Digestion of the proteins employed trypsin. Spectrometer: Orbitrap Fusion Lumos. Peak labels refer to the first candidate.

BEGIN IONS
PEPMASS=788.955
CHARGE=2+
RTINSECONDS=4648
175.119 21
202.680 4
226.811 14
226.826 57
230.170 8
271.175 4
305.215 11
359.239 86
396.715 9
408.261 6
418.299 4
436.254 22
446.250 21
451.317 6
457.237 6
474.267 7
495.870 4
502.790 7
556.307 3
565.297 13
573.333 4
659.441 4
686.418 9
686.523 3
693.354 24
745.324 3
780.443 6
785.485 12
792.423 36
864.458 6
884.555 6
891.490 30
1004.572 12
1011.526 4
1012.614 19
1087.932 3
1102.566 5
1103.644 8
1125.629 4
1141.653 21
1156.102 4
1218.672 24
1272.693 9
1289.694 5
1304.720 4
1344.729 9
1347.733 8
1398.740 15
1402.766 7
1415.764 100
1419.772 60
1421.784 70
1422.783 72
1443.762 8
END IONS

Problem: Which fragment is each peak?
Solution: y1 +R 175.119, y3 +AI 359.239, y4 +D 474.267, y5 +V 573.333, y6 +I 686.418, y7 +V 785.485, y8 +V 884.555, y9 +Q 1012.614, y10 +E 1141.653, b1 +(tmtpro)-M 436.254, b2 +E 565.297, b3 +Q 693.354, b4 +V 792.423, b5 +V 891.490, b6 +I 1004.572, b7 +V 1103.644, b8 +D 1218.672, y2-NH3 271.175, y4-NH3 457.237, y5-NH3 556.307, a1 408.261, parent-NH3 2+ 780.443, whole tag 305.215

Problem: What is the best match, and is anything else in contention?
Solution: (tmtpro)-MEQVVIVDAIR [99%]

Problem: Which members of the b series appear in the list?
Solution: b1, b2, b3, b4, b5, b6, b7 and b8.

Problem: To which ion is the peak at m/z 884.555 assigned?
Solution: Peak at m/z 884.555, assigned y8: the last 8 residues (VVIVDAIR), charge 1+.

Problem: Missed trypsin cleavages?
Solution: It has none.